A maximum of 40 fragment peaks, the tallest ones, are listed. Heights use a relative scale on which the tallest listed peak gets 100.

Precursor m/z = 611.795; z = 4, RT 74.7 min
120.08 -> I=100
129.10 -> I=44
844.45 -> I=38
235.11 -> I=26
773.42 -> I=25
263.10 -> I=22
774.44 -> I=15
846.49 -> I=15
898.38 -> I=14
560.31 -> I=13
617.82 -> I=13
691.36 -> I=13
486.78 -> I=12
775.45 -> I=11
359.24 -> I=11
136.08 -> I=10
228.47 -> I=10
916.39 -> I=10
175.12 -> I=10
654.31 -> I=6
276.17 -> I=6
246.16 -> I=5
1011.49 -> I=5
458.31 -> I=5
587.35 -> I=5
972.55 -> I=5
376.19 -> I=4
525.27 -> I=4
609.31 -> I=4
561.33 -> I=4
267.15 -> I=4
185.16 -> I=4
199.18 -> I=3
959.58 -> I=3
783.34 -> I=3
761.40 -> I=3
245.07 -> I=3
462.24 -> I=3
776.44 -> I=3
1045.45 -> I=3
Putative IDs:
1. EGLKDEEDFFDFKAGEEVLAR: almost certain, 99%
Modifications: none
Formula: C109H162N26O38
Monoisotopic mass: 2443.1543 Da
Intensity explained: 72%
Backbone bonds with an ion: 12 of 20
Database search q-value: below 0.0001
Peak assignments:
- immonium F, 120.08
- y1, 175.12
- int DF-CO, 235.11
- y2, 246.16
- int DF, 263.10
- int FK, 276.17
- y3, 359.24
- y4, 458.31
- int DFKA, 462.24
- y9++, 486.78
- b5-H2O, 525.27
- y10++, 560.31
- y5, 587.35
- y11-NH3++, 609.31
- y11++, 617.82
- b6-H2O, 654.31
- y12++, 691.36
- y7, 773.42
- b7-H2O, 783.34
- y8, 844.45
- b8-H2O, 898.38
- b8, 916.39
- y9, 972.55
- b9-H2O, 1045.45

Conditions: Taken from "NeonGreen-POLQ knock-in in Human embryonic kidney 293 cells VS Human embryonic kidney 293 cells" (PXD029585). Sample: Homo sapiens. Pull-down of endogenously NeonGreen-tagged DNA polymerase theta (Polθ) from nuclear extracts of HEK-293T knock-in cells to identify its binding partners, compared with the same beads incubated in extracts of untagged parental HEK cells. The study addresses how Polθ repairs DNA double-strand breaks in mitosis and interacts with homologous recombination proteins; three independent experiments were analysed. The sample: strain: HEK-293T; material: nuclear extract; extract: mNeonGreen-Trap immunoprecipitation. Proteins were digested with trypsin. Fragmentation: HCD; instrument: Orbitrap Exploris 480.